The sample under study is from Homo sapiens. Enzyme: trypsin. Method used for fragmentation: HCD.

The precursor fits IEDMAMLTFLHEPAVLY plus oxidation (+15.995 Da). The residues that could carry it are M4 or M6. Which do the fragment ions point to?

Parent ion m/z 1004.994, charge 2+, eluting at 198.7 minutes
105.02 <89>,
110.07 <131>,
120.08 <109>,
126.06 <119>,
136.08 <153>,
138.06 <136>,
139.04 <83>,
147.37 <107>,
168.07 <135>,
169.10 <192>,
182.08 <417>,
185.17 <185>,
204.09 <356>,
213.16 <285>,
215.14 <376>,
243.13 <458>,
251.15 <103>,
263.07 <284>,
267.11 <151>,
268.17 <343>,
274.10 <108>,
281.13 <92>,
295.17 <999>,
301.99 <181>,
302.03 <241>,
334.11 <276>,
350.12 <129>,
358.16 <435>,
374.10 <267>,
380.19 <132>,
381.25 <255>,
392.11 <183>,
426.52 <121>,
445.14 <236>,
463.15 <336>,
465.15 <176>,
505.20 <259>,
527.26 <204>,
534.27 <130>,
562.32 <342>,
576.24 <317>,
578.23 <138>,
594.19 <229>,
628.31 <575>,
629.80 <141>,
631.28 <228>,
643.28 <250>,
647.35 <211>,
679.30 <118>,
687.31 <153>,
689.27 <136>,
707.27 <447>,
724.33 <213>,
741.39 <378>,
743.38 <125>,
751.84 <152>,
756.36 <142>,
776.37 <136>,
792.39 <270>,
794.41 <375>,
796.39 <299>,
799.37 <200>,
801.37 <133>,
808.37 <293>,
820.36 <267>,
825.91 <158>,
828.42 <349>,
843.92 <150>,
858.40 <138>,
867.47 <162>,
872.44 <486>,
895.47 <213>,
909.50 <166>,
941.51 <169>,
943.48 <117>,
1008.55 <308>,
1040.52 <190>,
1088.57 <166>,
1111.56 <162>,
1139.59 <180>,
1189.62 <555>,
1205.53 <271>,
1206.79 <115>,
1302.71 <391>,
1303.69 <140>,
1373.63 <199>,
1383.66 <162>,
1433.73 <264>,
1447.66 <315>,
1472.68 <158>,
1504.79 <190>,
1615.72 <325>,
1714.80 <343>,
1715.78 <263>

M4 is the modified position, so the peptide reads IEDM(+15.99)AMLTFLHEPAVLY. Localization to M4 is in line with b4 at 505.20, b5 at 576.24 and y12 at 1433.73; localization to M6 is not.

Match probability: 0.99
Marked peaks:
- H immonium, 110.07
- F immonium, 120.08
- Y immonium, 136.08
- y1, 182.08
- a2, 215.14
- b2, 243.13
- internal PAV, 268.17
- y2, 295.17
- internal DM(+15.99)A, 334.11
- internal M(+15.99)AM, 350.12
- b3, 358.16
- internal EDM(+15.99)-H2O, 374.10
- internal LHE, 380.19
- internal PAVL, 381.25
- internal EDM(+15.99), 392.11
- internal EDM(+15.99)A, 463.15
- internal DM(+15.99)AM, 465.15
- b4, 505.20
- internal FLHE, 527.26
- y5, 562.32
- b5, 576.24
- b6-CH4SO, 643.28
- b6-H2O, 689.27
- b6, 707.27
- b12²⁺, 724.33
- b7-CH4SO, 756.36
- b14-H2O²⁺, 799.37
- b14²⁺, 808.37
- b7, 820.36
- y7, 828.42
- y8, 941.51
- y9, 1088.57
- y10, 1189.62
- y11, 1302.71
- b12-CH4SO, 1383.66
- y12, 1433.73
- b12, 1447.66
- y13, 1504.79
- b15, 1714.80